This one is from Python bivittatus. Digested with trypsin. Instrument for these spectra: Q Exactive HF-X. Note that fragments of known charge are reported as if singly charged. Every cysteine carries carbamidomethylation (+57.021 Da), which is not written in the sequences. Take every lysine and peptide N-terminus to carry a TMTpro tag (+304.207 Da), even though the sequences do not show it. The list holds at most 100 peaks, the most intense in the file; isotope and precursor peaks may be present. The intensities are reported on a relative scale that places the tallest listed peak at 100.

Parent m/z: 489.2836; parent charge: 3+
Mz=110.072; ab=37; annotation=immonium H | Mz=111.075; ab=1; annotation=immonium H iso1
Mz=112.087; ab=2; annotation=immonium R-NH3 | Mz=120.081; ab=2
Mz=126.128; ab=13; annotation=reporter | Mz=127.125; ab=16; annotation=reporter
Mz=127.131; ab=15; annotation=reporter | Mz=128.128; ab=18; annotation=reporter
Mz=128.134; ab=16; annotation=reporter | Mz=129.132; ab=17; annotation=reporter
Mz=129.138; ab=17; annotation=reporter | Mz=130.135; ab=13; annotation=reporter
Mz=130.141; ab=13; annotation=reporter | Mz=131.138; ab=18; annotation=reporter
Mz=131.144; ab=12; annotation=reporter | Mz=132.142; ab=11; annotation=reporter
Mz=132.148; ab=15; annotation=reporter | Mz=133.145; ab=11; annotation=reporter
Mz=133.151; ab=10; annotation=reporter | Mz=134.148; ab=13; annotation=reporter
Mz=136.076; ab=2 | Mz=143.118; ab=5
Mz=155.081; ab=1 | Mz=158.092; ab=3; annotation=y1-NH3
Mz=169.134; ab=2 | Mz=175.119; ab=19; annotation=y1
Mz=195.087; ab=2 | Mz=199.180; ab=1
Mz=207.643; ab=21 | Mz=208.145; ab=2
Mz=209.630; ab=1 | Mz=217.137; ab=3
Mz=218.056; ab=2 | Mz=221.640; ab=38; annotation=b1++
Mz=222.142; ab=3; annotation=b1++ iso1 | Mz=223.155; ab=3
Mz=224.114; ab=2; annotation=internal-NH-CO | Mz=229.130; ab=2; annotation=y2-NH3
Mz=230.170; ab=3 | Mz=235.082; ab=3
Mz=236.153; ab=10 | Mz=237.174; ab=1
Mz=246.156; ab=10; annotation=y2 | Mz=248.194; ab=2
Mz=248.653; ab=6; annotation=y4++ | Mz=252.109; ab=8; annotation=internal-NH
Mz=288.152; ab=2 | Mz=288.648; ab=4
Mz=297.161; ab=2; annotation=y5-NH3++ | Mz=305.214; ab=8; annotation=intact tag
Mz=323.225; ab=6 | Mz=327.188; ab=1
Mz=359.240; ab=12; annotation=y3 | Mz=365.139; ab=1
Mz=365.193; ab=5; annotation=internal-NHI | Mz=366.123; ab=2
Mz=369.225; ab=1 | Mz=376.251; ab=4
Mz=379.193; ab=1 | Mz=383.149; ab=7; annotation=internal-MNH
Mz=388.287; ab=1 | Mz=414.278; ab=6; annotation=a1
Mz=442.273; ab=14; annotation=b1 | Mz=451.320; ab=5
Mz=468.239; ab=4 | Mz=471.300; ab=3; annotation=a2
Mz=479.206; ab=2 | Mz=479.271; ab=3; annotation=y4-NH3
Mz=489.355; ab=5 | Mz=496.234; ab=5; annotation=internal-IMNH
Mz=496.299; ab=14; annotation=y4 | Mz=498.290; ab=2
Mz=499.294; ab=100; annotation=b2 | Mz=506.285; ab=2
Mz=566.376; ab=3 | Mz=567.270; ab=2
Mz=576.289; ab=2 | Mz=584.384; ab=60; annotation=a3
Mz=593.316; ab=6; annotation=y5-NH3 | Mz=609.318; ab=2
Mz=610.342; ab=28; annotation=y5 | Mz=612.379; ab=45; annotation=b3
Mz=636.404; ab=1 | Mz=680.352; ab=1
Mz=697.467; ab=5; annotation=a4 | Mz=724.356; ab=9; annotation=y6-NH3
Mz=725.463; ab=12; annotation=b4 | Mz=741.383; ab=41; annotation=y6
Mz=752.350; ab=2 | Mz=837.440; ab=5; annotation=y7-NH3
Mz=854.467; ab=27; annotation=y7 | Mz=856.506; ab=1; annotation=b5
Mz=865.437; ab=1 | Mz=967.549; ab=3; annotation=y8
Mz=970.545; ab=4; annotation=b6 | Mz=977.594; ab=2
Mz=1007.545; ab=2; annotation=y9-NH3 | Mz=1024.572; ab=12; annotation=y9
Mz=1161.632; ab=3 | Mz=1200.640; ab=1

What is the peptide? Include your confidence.
HGIIMNHIAR, probability 99%

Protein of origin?
Low molecular weight phosphotyrosine protein phosphatase (ACP1, A0A9F2R895), residues 67 to 76.